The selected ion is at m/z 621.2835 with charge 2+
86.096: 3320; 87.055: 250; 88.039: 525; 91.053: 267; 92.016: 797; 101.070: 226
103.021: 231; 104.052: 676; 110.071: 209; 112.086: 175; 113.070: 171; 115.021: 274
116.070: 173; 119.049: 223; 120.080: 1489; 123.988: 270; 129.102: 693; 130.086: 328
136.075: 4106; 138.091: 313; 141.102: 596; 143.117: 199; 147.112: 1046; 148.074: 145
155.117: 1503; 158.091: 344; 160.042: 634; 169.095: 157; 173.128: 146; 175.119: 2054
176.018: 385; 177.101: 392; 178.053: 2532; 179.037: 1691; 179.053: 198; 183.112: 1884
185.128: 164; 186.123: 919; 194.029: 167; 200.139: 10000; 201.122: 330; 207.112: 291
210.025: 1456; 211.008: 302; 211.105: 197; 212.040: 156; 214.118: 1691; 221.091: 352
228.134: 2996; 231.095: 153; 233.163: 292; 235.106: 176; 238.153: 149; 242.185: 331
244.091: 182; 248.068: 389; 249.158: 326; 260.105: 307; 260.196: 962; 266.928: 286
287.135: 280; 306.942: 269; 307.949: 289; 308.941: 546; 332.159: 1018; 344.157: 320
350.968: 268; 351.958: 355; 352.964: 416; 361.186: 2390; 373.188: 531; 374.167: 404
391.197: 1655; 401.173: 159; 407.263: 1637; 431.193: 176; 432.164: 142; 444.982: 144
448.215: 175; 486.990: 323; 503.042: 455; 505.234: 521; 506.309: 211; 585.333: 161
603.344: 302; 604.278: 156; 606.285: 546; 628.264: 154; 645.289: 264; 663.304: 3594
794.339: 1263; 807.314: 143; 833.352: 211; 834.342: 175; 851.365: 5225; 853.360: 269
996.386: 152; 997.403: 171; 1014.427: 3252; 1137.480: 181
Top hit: NLYGMGTSNER
ID confidence: very strong, 99%
Chemical formula: C50H80N16O19S
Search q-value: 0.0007
Species: Mus musculus
Neutral mass: 1240.552 Da
Cleavage: one end was not made by the enzyme
Identified fragments:
- 86.096: imm L/I
- 87.055: a(1)
- 104.052: imm M
- 112.086: imm R-NH3
- 136.075: imm Y
- 158.091: y(1)-NH3
- 175.119: y(1)
- 200.139: a(2)
- 211.105: b(2)-NH3
- 221.091: internal YG
- 228.134: b(2)
- 244.091: internal NE
- 287.135: y(2)-NH3
- 332.159: y(6)(2+)
- 373.188: b(3)-H2O
- 374.167: b(3)-NH3
- 391.197: b(3)
- 401.173: y(3)-NH3
- 431.193: b(4)-NH3
- 448.215: b(4)
- 505.234: y(4)
- 606.285: y(5)
- 645.289: y(6)-H2O
- 663.304: y(6)
- 794.339: y(7)
- 833.352: y(8)-H2O
- 834.342: y(8)-NH3
- 851.365: y(8)
- 997.403: y(9)-NH3
- 1014.427: y(9)

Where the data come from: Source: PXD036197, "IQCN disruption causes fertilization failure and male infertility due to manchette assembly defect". Source organism: Mus musculus. Sample details: strain: C57BL/6J; material: testis; time: 8 weeks of age; extract: calmodulin immunoprecipitation eluate. Digest: trypsin. These spectra were measured on Q Exactive HF. The software merged each recognised isotope cluster into one peak at charge 1.